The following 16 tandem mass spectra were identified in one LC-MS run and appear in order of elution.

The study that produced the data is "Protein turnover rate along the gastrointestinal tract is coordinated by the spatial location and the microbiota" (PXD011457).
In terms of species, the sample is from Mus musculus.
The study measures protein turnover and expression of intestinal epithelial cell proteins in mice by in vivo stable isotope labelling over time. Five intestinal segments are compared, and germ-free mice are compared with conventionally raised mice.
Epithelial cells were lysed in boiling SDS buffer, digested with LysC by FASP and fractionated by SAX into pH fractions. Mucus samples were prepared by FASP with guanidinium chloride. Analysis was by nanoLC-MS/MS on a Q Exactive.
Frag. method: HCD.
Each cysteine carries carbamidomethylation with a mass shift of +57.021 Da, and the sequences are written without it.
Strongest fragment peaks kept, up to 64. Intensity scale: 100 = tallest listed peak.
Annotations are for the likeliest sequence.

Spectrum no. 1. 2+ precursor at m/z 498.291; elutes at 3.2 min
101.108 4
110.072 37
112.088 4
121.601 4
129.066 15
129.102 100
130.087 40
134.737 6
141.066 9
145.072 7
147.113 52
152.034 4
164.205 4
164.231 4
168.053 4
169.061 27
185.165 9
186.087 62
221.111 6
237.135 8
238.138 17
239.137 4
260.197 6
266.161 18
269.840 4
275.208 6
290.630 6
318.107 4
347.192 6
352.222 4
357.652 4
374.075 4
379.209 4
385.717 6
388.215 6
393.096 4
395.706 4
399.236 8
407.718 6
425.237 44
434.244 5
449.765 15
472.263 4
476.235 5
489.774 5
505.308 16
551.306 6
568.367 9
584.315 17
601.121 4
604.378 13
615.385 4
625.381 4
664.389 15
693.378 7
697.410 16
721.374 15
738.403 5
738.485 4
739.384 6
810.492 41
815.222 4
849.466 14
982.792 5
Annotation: 147.113 (y1 +K), 275.208 (y2 +K), 568.367 (y4 +RH), 697.410 (y5 +E), 810.492 (y6 +L), 186.087 (b2 +GQ), 584.315 (b5 +LER), 721.374 (b6 +H), 849.466 (b7 +K), 425.237 (b7^2+), 129.102 (y1-H2O), 130.087 (y1-NH3), 169.061 (b2-NH3), 693.378 (a6), 489.774 (precursor-NH3^2+), 266.161 (int. HK), 399.236 (int. LER), 551.306 (int. ERHK), 101.108 (immonium K), 110.072 (immonium H), 112.088 (immonium R-NH3)
Suggested sequence: GQLERHKK, very strong
Intensity explained: 66%; Precursor neutral mass: 994.567 Da

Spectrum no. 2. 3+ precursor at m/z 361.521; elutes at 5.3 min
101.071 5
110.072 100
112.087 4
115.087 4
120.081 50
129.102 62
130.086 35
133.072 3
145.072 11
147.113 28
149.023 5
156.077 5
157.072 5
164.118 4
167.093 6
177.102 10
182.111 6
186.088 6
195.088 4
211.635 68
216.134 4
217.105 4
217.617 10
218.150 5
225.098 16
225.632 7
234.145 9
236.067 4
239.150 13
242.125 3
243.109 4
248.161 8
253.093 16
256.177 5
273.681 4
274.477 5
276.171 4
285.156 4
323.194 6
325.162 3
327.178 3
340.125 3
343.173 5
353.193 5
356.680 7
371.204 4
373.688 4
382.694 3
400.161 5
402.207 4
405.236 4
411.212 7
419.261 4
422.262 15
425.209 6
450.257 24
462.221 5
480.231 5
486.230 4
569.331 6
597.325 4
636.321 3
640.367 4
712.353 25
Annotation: 147.113 (y1 +K), 234.145 (y2 +S), 371.204 (y3 +H), 486.230 (y4 +D), 256.177 (b2 +VR), 450.257 (b4 +GH), 225.632 (b4^2+), 597.325 (b5 +F), 712.353 (b6 +D), 356.680 (b6^2+), 425.209 (b7^2+ +H), 129.102 (y1-H2O), 130.086 (y1-NH3), 216.134 (y2-H2O), 353.193 (y3-H2O), 177.102 (y3-H2O^2+), 239.150 (b2-NH3), 120.081 (b2-NH3^2+), 422.262 (a4), 569.331 (a5), 167.093 (int. GH-CO), 195.088 (int. GH), 225.098 (int. HS), 253.093 (int. DH), 340.125 (int. DHS), 400.161 (int. HFD), 110.072 (immonium H), 112.087 (immonium R-NH3)
Suggested sequence: VRGHFDHSK, very strong
Intensity explained: 67%; Precursor neutral mass: 1081.541 Da

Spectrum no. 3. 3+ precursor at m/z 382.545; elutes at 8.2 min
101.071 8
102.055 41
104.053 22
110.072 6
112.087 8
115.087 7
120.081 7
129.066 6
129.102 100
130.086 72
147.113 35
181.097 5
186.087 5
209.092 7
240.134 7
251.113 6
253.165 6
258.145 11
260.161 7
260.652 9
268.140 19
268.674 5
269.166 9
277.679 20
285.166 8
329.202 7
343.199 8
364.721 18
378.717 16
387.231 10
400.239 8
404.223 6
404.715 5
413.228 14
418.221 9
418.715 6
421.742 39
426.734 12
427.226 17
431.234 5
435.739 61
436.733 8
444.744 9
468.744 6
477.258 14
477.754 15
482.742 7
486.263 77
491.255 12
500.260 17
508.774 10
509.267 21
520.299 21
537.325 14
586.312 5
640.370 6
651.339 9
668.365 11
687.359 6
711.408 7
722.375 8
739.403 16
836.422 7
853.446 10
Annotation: 147.113 (y1 +K), 431.234 (y7^2+), 285.166 (b2 +QR), 277.679 (b4^2+ +IR), 343.199 (b5^2+ +M), 378.717 (b6^2+ +A), 435.739 (b7^2+ +N), 500.260 (b8^2+ +E), 129.102 (y1-H2O), 130.086 (y1-NH3), 258.145 (y2-H2O), 268.140 (b2-NH3), 537.325 (b4-NH3), 268.674 (b4-H2O^2+), 269.166 (b4-NH3^2+), 668.365 (b5-NH3), 739.403 (b6-NH3), 853.446 (b7-NH3), 426.734 (b7-H2O^2+), 427.226 (b7-NH3^2+), 491.255 (b8-H2O^2+), 101.071 (a1), 186.087 (int. AN), 102.055 (immonium E), 104.053 (immonium M), 112.087 (immonium R-NH3)
Suggested sequence: QRIRMANEK, very strong
Intensity explained: 57%; Precursor neutral mass: 1144.613 Da

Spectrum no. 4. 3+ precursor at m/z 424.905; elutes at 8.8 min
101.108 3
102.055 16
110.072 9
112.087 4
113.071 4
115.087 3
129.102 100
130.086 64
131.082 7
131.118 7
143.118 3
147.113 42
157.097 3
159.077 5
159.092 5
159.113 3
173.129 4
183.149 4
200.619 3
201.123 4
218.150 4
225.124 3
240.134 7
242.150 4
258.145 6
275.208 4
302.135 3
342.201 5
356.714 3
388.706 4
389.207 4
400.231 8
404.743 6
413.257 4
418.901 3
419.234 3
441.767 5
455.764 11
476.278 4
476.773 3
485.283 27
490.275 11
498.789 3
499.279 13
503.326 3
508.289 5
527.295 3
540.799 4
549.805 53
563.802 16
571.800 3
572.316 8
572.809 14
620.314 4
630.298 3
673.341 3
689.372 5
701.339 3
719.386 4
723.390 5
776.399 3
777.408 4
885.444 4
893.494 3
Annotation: 147.113 (y1 +K), 242.150 (b2 +LQ), 527.295 (b4 +RE), 342.201 (b5^2+ +R), 455.764 (b8^2+ +GLG), 499.279 (b9^2+ +S), 563.802 (b10^2+ +E), 129.102 (y1-H2O), 130.086 (y1-NH3), 258.145 (y2-H2O), 571.800 (y10-NH3^2+), 225.124 (b2-NH3), 723.390 (b6-NH3), 893.494 (b8-NH3), 490.275 (b9-H2O^2+), 418.901 (precursor-H2O^3+), 419.234 (precursor-NH3^3+), 101.108 (immonium K), 102.055 (immonium E), 112.087 (immonium R-NH3)
Suggested sequence: LQRERGLGSEK, very strong
Intensity explained: 54%; Precursor neutral mass: 1271.693 Da

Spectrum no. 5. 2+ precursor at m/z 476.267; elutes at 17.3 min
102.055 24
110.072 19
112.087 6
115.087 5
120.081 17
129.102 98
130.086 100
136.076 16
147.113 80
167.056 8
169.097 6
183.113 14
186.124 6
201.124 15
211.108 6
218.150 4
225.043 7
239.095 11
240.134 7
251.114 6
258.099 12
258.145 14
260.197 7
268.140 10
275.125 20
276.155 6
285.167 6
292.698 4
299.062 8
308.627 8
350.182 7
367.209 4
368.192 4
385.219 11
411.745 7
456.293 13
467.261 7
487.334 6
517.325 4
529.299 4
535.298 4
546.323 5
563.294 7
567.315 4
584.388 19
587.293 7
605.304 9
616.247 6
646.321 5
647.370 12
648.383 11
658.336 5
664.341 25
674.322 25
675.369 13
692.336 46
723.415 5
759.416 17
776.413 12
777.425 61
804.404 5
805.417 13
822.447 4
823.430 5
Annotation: 147.113 (y1 +K), 260.197 (y2 +L), 567.315 (y5 +YGS), 723.415 (y6 +R), 411.745 (y7^2+ +V), 385.219 (b3 +EVR), 605.304 (b5 +YG), 692.336 (b6 +S), 805.417 (b7 +L), 129.102 (y1-H2O), 130.086 (y1-NH3), 211.108 (b2-H2O), 367.209 (b3-H2O), 368.192 (b3-NH3), 587.293 (b5-H2O), 674.322 (b6-H2O), 102.055 (a1), 201.124 (a2), 664.341 (a6), 777.425 (a7), 467.261 (precursor-H2O^2+), 240.134 (int. GSL-H2O), 258.145 (int. GSL), 112.087 (immonium R-NH3), 136.076 (immonium Y)
Suggested sequence: EVRYGSLK, very strong
Intensity explained: 64%; Precursor neutral mass: 950.519 Da

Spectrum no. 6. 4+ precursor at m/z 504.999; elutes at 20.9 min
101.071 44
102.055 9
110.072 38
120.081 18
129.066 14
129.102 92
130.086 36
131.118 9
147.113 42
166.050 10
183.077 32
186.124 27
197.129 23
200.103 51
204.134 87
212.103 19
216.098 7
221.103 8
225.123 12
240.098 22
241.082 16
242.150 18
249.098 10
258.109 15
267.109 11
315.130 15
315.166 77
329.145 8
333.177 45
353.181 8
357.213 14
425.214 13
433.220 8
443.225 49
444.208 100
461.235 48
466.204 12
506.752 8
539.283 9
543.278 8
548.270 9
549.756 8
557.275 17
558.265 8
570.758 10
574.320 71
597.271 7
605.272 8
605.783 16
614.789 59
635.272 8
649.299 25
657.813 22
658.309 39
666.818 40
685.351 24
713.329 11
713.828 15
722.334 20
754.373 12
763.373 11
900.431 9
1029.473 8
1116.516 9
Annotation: 147.113 (y1 +K), 204.134 (y2 +G), 333.177 (y3 +E), 461.235 (y4 +Q), 574.320 (y5 +L), 200.103 (b2 +AQ), 329.145 (b3 +E), 466.204 (b4 +H), 433.220 (b7^2+ +KRD), 506.752 (b8^2+ +F), 557.275 (b9^2+ +T), 614.789 (b10^2+ +D), 658.309 (b11^2+ +S), 722.334 (b12^2+ +Q), 129.102 (y1-H2O), 130.086 (y1-NH3), 186.124 (y2-H2O), 315.166 (y3-H2O), 443.225 (y4-H2O), 444.208 (y4-NH3), 685.351 (y6-NH3), 900.431 (y15-H2O^2+), 183.077 (b2-NH3), 548.270 (b9-H2O^2+), 605.783 (b10-H2O^2+), 649.299 (b11-H2O^2+), 713.329 (b12-H2O^2+), 713.828 (b12-NH3^2+), 216.098 (int. SQ), 240.098 (int. QE-H2O), 242.150 (int. QL), 249.098 (int. EH-H2O), 258.109 (int. QE), 267.109 (int. EH), 315.130 (int. QEG), 101.071 (immonium Q), 102.055 (immonium E), 110.072 (immonium H), 120.081 (immonium F)
Suggested sequence: AQEHKRDFTDSQLQEGK, very strong
Intensity explained: 80%; Precursor neutral mass: 2015.967 Da

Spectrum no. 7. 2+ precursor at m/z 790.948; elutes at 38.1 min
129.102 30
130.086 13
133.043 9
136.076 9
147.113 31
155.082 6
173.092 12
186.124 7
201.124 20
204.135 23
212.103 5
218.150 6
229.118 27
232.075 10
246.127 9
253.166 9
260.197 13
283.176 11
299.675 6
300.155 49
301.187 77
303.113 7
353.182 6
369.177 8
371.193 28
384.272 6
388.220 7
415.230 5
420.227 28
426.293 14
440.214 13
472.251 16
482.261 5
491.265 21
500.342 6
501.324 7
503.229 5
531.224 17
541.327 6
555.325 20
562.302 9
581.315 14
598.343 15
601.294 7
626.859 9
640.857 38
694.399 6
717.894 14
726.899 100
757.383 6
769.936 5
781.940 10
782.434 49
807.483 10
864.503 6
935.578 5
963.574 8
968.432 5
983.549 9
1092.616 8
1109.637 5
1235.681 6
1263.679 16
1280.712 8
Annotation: 147.113 (y1 +K), 204.135 (y2 +G), 301.187 (y3 +P), 415.230 (y4 +N), 472.251 (y5 +G), 601.294 (y6 +E), 757.383 (y8 +GV), 983.549 (y10 +II), 426.293 (b3 +LRR), 598.343 (b5 +GD), 1109.637 (b10), 555.325 (b10^2+), 1280.712 (b12 +GN), 640.857 (b12^2+), 717.894 (b14^2+ +PG), 129.102 (y1-H2O), 130.086 (y1-NH3), 186.124 (y2-H2O), 283.176 (y3-H2O), 253.166 (b2-NH3), 581.315 (b5-NH3), 694.399 (b6-NH3), 807.483 (b7-NH3), 864.503 (b8-NH3), 963.574 (b9-NH3), 1092.616 (b10-NH3), 1263.679 (b12-NH3), 781.940 (precursor-H2O^2+), 782.434 (precursor-NH3^2+), 155.082 (int. PG), 201.124 (int. DI-CO), 212.103 (int. NP), 229.118 (int. DI)
Suggested sequence: LRRGDIIGVEGNPGK, very strong
Intensity explained: 56%; Precursor neutral mass: 1579.881 Da

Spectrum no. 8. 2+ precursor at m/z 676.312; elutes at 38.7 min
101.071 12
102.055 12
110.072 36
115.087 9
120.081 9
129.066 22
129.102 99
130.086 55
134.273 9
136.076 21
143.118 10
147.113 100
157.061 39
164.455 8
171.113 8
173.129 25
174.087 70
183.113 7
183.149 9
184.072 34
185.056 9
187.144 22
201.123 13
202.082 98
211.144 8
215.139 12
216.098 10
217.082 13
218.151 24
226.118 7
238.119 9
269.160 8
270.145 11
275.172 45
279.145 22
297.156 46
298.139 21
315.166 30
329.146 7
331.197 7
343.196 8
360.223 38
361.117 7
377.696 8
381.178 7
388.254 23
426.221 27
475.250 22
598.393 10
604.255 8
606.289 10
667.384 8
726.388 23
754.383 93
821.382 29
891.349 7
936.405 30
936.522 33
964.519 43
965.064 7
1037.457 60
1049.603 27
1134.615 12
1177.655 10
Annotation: 147.113 (y1 +K), 360.223 (y3 +NV), 475.250 (y4 +D), 606.289 (y5 +M), 821.382 (y7 +SQ), 936.405 (y8 +D), 1037.457 (y9 +T), 202.082 (b2 +NS), 315.166 (b3 +I), 129.102 (y1-H2O), 130.086 (y1-NH3), 343.196 (y3-NH3), 184.072 (b2-H2O), 185.056 (b2-NH3), 297.156 (b3-H2O), 298.139 (b3-NH3), 174.087 (a2), 173.129 (int. SI-CO), 183.113 (int. SI-H2O), 187.144 (int. IT-CO), 201.123 (int. SI), 215.139 (int. IT), 216.098 (int. SQ), 217.082 (int. TD), 329.146 (int. DNV), 361.117 (int. MDN), 101.071 (immonium Q)
Suggested sequence: NSITDSQMDNVK, very strong
Intensity explained: 57%; Precursor neutral mass: 1350.609 Da

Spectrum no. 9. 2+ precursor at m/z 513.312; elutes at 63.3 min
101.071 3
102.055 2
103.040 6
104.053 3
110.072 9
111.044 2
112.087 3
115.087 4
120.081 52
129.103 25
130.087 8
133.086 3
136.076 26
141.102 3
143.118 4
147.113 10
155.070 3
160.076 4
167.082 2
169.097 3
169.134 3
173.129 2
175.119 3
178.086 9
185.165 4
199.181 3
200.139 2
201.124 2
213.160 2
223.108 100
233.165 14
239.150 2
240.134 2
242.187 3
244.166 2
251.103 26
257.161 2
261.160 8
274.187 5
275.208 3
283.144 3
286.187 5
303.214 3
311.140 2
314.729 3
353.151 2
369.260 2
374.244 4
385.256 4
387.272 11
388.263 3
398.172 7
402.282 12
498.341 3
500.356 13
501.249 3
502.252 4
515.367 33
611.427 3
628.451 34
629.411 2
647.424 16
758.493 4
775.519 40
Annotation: 147.113 (y1 +K), 303.214 (y2 +R), 402.282 (y3 +V), 515.367 (y4 +I), 628.451 (y5 +L), 314.729 (y5^2+), 775.519 (y6 +F), 388.263 (y6^2+), 251.103 (b2 +SY), 398.172 (b3 +F), 129.103 (y1-H2O), 130.087 (y1-NH3), 286.187 (y2-NH3), 385.256 (y3-NH3), 498.341 (y4-NH3), 611.427 (y5-NH3), 758.493 (y6-NH3), 223.108 (a2), 185.165 (int. IV-CO), 213.160 (int. IV), 233.165 (int. FL-CO), 261.160 (int. FL), 283.144 (int. YF-CO), 311.140 (int. YF), 369.260 (int. IVR), 374.244 (int. FLI), 112.087 (immonium R-NH3), 120.081 (immonium F), 136.076 (immonium Y)
Suggested sequence: SYFLIVRK, very strong
Intensity explained: 75%; Precursor neutral mass: 1024.609 Da

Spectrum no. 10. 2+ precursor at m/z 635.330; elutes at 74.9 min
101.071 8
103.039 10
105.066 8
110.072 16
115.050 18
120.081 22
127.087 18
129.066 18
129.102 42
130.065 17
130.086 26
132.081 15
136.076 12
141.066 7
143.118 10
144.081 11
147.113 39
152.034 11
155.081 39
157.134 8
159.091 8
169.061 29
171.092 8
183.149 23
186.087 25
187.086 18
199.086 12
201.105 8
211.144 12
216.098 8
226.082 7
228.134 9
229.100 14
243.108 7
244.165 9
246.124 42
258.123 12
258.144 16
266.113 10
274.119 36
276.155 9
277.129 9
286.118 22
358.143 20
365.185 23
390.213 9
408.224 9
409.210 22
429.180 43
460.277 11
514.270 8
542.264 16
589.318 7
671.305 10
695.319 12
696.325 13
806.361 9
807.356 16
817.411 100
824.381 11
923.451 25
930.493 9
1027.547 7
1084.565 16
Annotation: 147.113 (y1 +K), 276.155 (y2 +E), 460.277 (y4 +AI), 589.318 (y5 +E), 817.411 (y7 +PM), 409.210 (y7^2+), 930.493 (y8 +L), 1027.547 (y9 +P), 1084.565 (y10 +G), 186.087 (b2 +GQ), 243.108 (b3 +G), 129.102 (y1-H2O), 130.086 (y1-NH3), 258.144 (y2-H2O), 169.061 (b2-NH3), 226.082 (b3-NH3), 358.143 (int. PME), 429.180 (int. PMEA), 542.264 (int. PMEAI), 671.305 (int. PMEAIE), 101.071 (immonium Q)
Suggested sequence: GQGPLPMEAIEK, very strong
Intensity explained: 43%; Precursor neutral mass: 1268.645 Da

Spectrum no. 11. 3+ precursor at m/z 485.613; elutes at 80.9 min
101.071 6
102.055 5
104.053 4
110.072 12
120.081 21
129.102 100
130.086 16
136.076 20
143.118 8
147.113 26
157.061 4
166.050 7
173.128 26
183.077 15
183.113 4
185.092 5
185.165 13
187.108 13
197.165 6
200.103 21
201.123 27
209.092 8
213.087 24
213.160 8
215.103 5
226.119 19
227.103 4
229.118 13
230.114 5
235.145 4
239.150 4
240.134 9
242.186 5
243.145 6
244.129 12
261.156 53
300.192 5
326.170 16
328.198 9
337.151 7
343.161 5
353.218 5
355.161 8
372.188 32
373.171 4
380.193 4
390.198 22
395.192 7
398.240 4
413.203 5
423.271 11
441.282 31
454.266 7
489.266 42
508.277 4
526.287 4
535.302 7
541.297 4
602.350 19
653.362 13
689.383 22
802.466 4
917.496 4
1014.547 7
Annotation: 147.113 (y1 +K), 261.156 (y2 +N), 390.198 (y3 +E), 489.266 (y4 +V), 602.350 (y5 +L), 689.383 (y6 +S), 802.466 (y7 +L), 917.496 (y8 +D), 1014.547 (y9 +P), 200.103 (b2 +AQ), 328.198 (b3 +K), 441.282 (b4 +L), 653.362 (b6 +PD), 129.102 (y1-H2O), 130.086 (y1-NH3), 243.145 (y2-H2O), 244.129 (y2-NH3), 372.188 (y3-H2O), 373.171 (y3-NH3), 183.077 (b2-NH3), 423.271 (b4-H2O), 173.128 (int. LS-CO), 183.113 (int. LS-H2O), 185.092 (int. PD-CO), 185.165 (int. LV-CO), 201.123 (int. LS), 213.087 (int. PD), 213.160 (int. LV), 229.118 (int. DL), 242.186 (int. KL), 300.192 (int. SLV), 326.170 (int. LPD), 343.161 (int. VEN), 413.203 (int. PDLS), 454.266 (int. KLPD), 526.287 (int. PDLSL), 101.071 (immonium Q), 102.055 (immonium E)
Suggested sequence: AQKLPDLSLVENK, very strong
Intensity explained: 76%; Precursor neutral mass: 1453.817 Da

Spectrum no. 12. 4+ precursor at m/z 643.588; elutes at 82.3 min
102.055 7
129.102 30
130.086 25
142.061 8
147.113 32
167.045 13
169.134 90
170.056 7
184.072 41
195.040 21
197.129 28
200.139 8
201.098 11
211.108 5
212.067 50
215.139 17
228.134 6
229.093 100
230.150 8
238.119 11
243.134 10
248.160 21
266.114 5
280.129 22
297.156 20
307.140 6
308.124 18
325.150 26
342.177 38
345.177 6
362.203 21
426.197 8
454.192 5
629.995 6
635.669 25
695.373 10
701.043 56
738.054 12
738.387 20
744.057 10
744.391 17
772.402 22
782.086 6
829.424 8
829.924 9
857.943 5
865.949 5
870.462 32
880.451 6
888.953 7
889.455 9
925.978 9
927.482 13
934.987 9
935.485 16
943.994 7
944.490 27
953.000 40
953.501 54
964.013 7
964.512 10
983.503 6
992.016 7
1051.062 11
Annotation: 147.113 (y1 +K), 248.160 (y2 +T), 362.203 (y3 +N), 953.000 (y17^2+), 635.669 (y17^3+), 1051.062 (y19^2+ +PV), 701.043 (y19^3+), 744.057 (y20^3+ +E), 229.093 (b2 +NN), 342.177 (b3 +L), 129.102 (y1-H2O), 130.086 (y1-NH3), 230.150 (y2-H2O), 345.177 (y3-NH3), 943.994 (y17-H2O^2+), 944.490 (y17-NH3^2+), 212.067 (b2-NH3), 325.150 (b3-NH3), 454.192 (b4-NH3), 201.098 (a2), 169.134 (int. PV-CO), 197.129 (int. PV), 200.139 (int. NL-CO), 215.139 (int. LE-CO), 228.134 (int. NL), 243.134 (int. LE), 102.055 (immonium E), 744.391 (y20^3+ isotope), 953.501 (y17^2+ isotope)
Suggested sequence: NNLEPVPSTRLFQVRGTNADNTK, strong
Intensity explained: 65%; Precursor neutral mass: 2570.323 Da

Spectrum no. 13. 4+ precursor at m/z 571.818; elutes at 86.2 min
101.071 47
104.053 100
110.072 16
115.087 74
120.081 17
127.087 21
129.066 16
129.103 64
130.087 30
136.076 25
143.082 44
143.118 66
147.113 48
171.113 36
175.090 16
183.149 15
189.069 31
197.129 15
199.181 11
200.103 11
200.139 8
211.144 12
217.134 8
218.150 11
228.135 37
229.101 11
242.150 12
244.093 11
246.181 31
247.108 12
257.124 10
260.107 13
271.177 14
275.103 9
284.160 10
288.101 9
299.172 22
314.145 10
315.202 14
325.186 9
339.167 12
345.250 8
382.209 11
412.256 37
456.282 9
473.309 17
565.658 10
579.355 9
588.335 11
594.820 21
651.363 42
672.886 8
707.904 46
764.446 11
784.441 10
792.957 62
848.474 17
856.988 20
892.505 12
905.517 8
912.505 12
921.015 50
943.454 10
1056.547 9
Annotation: 147.113 (y1 +K), 246.181 (y2 +V), 345.250 (y3 +V), 473.309 (y4 +Q), 588.335 (y5 +D), 594.820 (y10^2+), 651.363 (y11^2+ +L), 707.904 (y12^2+ +I), 764.446 (y13^2+ +L), 792.957 (y14^2+ +G), 856.988 (y15^2+ +Q), 892.505 (y16^2+ +A), 921.015 (y17^2+ +G), 143.082 (b2 +AA), 129.103 (y1-H2O), 130.087 (y1-NH3), 456.282 (y4-NH3), 784.441 (y14-NH3^2+), 848.474 (y15-NH3^2+), 912.505 (y17-NH3^2+), 115.087 (a2), 129.066 (int. GA), 143.118 (int. GL-CO), 171.113 (int. GL), 189.069 (int. MG), 200.103 (int. AQ), 200.139 (int. QV-CO), 228.135 (int. QV), 242.150 (int. LGA), 244.093 (int. DQ), 257.124 (int. GAQ), 260.107 (int. AMG), 299.172 (int. QGL), 314.145 (int. GAQG), 412.256 (int. QGLI), 101.071 (immonium Q), 104.053 (immonium M)
Suggested sequence: AAMGLGAQGLILSRDNKDQVVK, very strong
Intensity explained: 77%; Precursor neutral mass: 2283.243 Da

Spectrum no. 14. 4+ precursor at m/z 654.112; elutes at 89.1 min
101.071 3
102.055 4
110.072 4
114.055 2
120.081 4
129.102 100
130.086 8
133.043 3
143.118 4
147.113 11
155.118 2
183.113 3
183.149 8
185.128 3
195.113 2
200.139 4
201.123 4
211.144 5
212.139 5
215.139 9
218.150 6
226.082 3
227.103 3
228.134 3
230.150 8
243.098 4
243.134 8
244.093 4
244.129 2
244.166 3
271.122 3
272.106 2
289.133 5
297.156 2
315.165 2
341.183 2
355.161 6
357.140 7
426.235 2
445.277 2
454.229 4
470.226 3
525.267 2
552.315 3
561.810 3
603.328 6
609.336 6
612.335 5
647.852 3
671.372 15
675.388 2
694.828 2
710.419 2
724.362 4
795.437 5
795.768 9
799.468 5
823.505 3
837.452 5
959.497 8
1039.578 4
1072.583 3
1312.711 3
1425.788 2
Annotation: 147.113 (y1 +K), 218.150 (y2 +A), 445.277 (y4 +QV), 671.372 (y6 +PE), 799.468 (y7 +K), 959.497 (y8 +C), 1072.583 (y9 +I), 795.437 (y21^3+), 230.150 (b2 +TK), 552.315 (b15^3+), 129.102 (y1-H2O), 130.086 (y1-NH3), 200.139 (y2-H2O), 201.123 (y2-NH3), 212.139 (b2-H2O), 355.161 (int. PEQ), 454.229 (int. PEQV), 525.267 (int. PEQVA), 710.419 (int. PLETRL), 101.071 (immonium Q), 102.055 (immonium E), 133.043 (immonium C(cam)), 795.768 (y21^3+ isotope)
Suggested sequence: TKPLETRLISETTAICKPEQVAK, strong
Intensity explained: 59%; Precursor neutral mass: 2612.419 Da

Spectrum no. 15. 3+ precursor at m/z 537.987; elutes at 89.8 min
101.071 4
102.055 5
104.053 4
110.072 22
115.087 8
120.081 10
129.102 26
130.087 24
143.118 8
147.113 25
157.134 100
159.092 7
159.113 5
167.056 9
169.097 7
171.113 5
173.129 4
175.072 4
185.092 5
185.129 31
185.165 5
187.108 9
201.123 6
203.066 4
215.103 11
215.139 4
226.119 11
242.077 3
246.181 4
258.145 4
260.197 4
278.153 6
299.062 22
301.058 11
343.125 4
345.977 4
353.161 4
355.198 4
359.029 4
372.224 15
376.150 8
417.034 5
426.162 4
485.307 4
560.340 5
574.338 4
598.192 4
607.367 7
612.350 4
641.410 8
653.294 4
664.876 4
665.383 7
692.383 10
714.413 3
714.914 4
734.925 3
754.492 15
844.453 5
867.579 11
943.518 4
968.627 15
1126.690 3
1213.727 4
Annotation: 147.113 (y1 +K), 372.224 (y3 +PQ), 485.307 (y4 +L), 641.410 (y5 +R), 754.492 (y6 +L), 867.579 (y7 +L), 968.627 (y8 +T), 1126.690 (y10 +GT), 1213.727 (y11 +S), 607.367 (y11^2+), 664.876 (y12^2+ +D), 714.413 (y13^2+ +V), 185.129 (b2 +AI), 129.102 (y1-H2O), 130.087 (y1-NH3), 258.145 (y2-NH3), 355.198 (y3-NH3), 612.350 (b12-NH3^2+), 157.134 (a2), 175.072 (int. DS-CO), 187.108 (int. VD-CO), 203.066 (int. DS), 215.103 (int. VD), 215.139 (int. TL), 226.119 (int. PQ), 101.071 (immonium Q), 665.383 (y12^2+ isotope), 714.914 (y13^2+ isotope)
Suggested sequence: AIVDSGTTLLRLPQK, very strong
Intensity explained: 62%; Precursor neutral mass: 1610.939 Da

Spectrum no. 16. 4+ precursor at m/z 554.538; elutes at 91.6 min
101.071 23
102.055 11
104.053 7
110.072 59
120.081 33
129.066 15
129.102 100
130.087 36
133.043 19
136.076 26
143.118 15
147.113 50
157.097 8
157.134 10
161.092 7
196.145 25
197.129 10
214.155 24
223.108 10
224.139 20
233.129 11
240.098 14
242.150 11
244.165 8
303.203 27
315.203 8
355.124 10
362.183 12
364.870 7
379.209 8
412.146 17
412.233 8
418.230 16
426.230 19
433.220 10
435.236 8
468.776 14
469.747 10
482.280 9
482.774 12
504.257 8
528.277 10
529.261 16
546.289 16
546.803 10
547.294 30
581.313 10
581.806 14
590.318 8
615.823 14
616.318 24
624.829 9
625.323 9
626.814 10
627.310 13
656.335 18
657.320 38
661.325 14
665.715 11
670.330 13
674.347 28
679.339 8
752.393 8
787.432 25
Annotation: 147.113 (y1 +K), 303.203 (y3 +GV), 418.230 (y4 +D), 546.289 (y5 +Q), 674.347 (y6 +Q), 787.432 (y7 +L), 242.150 (b2 +QI), 379.209 (b3 +H), 679.339 (b11^2+), 657.320 (b17^3+), 129.102 (y1-H2O), 130.087 (y1-NH3), 528.277 (y5-H2O), 529.261 (y5-NH3), 656.335 (y6-H2O), 224.139 (b2-H2O), 362.183 (b3-NH3), 433.220 (b4-NH3), 426.230 (b7-NH3^2+), 482.280 (b8-H2O^2+), 482.774 (b8-NH3^2+), 546.803 (b9-H2O^2+), 547.294 (b9-NH3^2+), 626.814 (b10-H2O^2+), 627.310 (b10-NH3^2+), 670.330 (b11-H2O^2+), 101.071 (a1), 214.155 (a2), 157.097 (int. GV), 102.055 (immonium E), 110.072 (immonium H), 133.043 (immonium C(cam)), 136.076 (immonium Y)
Suggested sequence: QIHAVRYLECSALQQDGVK, very strong
Intensity explained: 66%; Precursor neutral mass: 2214.123 Da